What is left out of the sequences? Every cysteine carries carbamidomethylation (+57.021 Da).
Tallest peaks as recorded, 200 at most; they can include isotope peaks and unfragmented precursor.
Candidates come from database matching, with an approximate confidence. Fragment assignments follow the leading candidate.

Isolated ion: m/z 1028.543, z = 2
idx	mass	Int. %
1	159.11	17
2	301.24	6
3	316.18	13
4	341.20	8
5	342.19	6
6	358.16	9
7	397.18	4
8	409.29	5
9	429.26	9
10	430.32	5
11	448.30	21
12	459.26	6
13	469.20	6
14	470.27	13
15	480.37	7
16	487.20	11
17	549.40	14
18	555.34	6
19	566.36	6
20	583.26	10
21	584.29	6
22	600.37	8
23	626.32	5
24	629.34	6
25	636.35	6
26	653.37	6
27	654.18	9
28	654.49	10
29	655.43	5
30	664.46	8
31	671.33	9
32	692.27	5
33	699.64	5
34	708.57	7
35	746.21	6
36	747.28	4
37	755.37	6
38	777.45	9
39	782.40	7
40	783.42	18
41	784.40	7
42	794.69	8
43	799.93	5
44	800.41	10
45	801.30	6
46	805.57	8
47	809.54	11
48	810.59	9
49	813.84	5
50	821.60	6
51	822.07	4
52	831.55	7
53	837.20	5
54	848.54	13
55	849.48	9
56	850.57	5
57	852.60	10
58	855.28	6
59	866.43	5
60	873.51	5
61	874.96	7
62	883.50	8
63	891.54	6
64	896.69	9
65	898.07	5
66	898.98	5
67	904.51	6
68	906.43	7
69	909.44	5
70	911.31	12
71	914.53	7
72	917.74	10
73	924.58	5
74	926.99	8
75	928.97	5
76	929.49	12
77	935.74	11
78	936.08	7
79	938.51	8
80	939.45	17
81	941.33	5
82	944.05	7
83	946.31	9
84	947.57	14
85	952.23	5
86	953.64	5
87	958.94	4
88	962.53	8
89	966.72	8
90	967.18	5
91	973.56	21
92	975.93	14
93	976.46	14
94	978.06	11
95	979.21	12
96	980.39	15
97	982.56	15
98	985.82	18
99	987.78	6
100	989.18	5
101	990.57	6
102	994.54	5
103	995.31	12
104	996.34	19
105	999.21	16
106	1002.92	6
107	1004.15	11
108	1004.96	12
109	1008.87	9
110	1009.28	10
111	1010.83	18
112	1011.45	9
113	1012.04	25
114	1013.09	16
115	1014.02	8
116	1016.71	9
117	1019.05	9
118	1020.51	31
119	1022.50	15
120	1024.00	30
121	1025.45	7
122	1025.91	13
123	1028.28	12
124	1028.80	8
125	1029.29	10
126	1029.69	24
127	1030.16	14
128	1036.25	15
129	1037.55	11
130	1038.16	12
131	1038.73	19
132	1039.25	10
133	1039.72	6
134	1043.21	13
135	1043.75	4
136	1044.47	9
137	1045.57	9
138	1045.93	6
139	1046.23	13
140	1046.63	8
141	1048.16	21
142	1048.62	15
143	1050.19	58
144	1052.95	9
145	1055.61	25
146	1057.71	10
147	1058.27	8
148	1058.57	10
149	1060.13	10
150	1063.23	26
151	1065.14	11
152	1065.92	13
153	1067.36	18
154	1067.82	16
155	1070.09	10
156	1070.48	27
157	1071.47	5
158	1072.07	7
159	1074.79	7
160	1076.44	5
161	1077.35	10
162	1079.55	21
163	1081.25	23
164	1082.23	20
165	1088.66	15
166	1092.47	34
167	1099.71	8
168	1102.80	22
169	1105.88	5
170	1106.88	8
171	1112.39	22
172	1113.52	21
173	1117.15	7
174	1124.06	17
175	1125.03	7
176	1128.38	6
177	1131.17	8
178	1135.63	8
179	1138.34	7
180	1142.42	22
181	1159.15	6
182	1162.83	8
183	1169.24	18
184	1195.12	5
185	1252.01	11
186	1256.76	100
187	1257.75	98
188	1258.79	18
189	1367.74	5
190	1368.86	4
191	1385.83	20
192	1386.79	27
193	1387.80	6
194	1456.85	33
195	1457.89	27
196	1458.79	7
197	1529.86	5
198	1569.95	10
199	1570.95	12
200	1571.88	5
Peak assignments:
159.11	immonium W
341.20	b3-NH3
358.16	b3
448.30	y4
459.26	a4
469.20	b4-H2O
470.27	b4-NH3
487.20	b4
549.40	y5
583.26	b5-NH3
600.37	b5
653.37	b6-H2O
654.18	b6-NH3
664.46	y6
671.33	b6
777.45	y7
782.40	b7-H2O
783.42	b7-NH3
784.40	b7-NH3+i
800.41	b7
801.30	b7+i
831.55	y8-NH3
848.54	y8
849.48	y8+i
947.57	y9
1020.51	prec-NH3(2+)
1092.47	b10-NH3
1256.76	y12
1257.75	y12+i
1367.74	y13-H2O
1385.83	y13
1456.85	y14
1457.89	y14+i
1569.95	y15
1570.95	y15+i
Plausible peptides:
1. GNWELAEPIVVALDTPFGK - near certain
Molecular formula: C96H146N22O28; Calculated mass: 2055.0677 Da; Intensity explained: 27%; Cleavages seen: 11 of 18; Protein: Biofilm-associated protein (Nmar_1399, A9A3N3)

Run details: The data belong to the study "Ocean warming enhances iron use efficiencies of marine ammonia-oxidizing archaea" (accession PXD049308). Sample source (organism): Nitrosopumilus maritimus SCM1. Sample details: strain: SCM1; material: whole cells; medium: trace metal clean medium with 1 mM ammonia. Digestion was done with trypsin. What were the spectra measured on? Orbitrap Fusion. Fragments were measured at unit resolution, so match them within 0.5 m/z.